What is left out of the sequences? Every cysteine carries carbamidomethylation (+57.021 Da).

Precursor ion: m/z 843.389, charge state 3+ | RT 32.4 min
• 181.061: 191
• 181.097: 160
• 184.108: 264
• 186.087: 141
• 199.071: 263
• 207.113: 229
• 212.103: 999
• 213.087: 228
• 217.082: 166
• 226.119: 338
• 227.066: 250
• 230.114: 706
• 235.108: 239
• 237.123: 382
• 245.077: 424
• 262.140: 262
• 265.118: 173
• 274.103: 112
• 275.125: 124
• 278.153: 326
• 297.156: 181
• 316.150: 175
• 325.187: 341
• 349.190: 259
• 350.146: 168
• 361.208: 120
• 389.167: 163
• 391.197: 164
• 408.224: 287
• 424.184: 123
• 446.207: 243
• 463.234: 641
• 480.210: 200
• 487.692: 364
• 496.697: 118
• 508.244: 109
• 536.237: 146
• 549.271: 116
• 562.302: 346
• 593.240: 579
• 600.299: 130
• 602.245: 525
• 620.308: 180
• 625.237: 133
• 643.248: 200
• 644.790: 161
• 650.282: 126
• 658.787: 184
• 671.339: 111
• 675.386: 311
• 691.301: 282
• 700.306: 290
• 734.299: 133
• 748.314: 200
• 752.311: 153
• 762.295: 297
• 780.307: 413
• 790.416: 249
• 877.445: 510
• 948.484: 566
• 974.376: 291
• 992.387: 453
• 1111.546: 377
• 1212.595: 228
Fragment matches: 184.108 = PN-CO internal, 186.087 = NA internal, 207.113 = YA-CO internal, 212.103 = PN internal, 213.087 = PD internal, 217.082 = a2, 227.066 = b2-H2O, 235.108 = YA internal, 237.123 = TY-CO internal, 245.077 = b2, 265.118 = TY internal, 274.103 = ASD internal, 275.125 = HH internal, 278.153 = y2, 316.150 = SDL internal, 325.187 = PNL internal, 349.190 = y3, 350.146 = HPD internal, 389.167 = GGHH internal, 424.184 = PDPN internal, 446.207 = y4-NH3, 463.234 = y4, 487.692 = b9-H2O^2+, 496.697 = b9^2+, 562.302 = y5, 593.240 = b11-H2O^2+, 602.245 = b11^2+, 625.237 = b6-H2O, 643.248 = b6, 658.787 = b12^2+, 675.386 = y6, 700.306 = b13-H2O^2+, 752.311 = a7, 762.295 = b7-H2O, 780.307 = b7, 790.416 = y7, 877.445 = y8, 948.484 = y9, 974.376 = b9-H2O, 992.387 = b9, 1111.546 = y10, 1212.595 = y11
First choice: EDFGGHHPDPNLTYASDLVNAMK (0.99)
Modifications: none
Elemental formula: C110H162N30O37S
Calculated mass: 2527.1438 Da
Intensity explained: 74%
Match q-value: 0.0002
Precursor neutral mass: 2527.145 Da
Stretches of unproven order: E1-D2, F3-H6, P8-D9, P10-N11, M22-K23

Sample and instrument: Digested with trypsin. Acquired on Q Exactive with HCD.